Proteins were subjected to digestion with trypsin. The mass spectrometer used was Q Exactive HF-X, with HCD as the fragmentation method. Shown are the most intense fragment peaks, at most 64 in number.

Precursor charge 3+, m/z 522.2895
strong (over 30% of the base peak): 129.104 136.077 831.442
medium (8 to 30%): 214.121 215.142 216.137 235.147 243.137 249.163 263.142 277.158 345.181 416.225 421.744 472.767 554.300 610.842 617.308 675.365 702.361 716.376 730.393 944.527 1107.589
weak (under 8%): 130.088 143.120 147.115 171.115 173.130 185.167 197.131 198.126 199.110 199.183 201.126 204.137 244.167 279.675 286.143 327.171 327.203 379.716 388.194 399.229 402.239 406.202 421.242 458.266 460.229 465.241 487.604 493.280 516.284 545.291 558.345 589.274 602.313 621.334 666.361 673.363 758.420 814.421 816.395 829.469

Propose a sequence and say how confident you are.
SKEIYLTGDRPTGK
Confidence: 0.99

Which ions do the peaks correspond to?
- 147.115: y1
- 204.137: y2
- 402.239: y4
- 558.345: y5
- 279.675: y5²⁺
- 730.393: y7
- 831.442: y8
- 416.225: y8²⁺
- 944.527: y9
- 472.767: y9²⁺
- 1107.589: y10
- 554.300: y10²⁺
- 610.842: y11²⁺
- 675.365: y12²⁺
- 493.280: y13³⁺
- 216.137: b2
- 345.181: b3
- 458.266: b4
- 621.334: b5
- 129.104: y1-H2O
- 130.088: y1-NH3
- 814.421: y8-NH3
- 545.291: y10-H2O²⁺
- 666.361: y12-H2O²⁺
- 198.126: b2-H2O
- 199.110: b2-NH3
- 327.171: b3-H2O
- 516.284: precursor-H2O³⁺
- 197.131: internal-LT-H2O
- 215.142: internal-LT
- 243.137: internal-EI
- 249.163: internal-IY-CO
- 277.158: internal-IY
- 388.194: internal-EIY-H2O
- 406.202: internal-EIY
- 136.077: imm. Y